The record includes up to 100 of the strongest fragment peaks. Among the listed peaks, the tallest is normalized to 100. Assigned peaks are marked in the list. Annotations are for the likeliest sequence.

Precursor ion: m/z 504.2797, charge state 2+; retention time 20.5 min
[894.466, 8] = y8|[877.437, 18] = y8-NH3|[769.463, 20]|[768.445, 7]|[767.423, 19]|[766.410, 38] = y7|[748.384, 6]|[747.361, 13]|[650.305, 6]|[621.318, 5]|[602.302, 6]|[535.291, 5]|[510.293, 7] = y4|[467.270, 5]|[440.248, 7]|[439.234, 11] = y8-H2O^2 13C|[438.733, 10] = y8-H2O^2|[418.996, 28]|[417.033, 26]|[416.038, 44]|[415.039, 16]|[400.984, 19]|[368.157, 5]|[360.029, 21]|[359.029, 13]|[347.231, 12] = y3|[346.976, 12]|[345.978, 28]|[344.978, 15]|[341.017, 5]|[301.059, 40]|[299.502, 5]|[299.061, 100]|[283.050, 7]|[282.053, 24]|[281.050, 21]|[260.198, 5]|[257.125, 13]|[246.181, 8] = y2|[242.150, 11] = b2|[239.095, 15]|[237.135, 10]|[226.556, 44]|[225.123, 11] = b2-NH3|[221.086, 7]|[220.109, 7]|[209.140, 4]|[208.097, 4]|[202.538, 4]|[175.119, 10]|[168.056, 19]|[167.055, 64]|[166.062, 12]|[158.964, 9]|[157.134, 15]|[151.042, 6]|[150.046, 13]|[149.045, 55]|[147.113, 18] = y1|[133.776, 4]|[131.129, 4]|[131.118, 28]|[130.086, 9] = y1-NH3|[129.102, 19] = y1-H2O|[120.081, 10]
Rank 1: IQGAQYTVK
Certainty: 99%
Calculated mass: 1006.5447 Da

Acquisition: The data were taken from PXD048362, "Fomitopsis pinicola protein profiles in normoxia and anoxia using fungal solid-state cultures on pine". organism=Fomitopsis pinicola. Digested with trypsin. Source instrument: Orbitrap Exploris 480.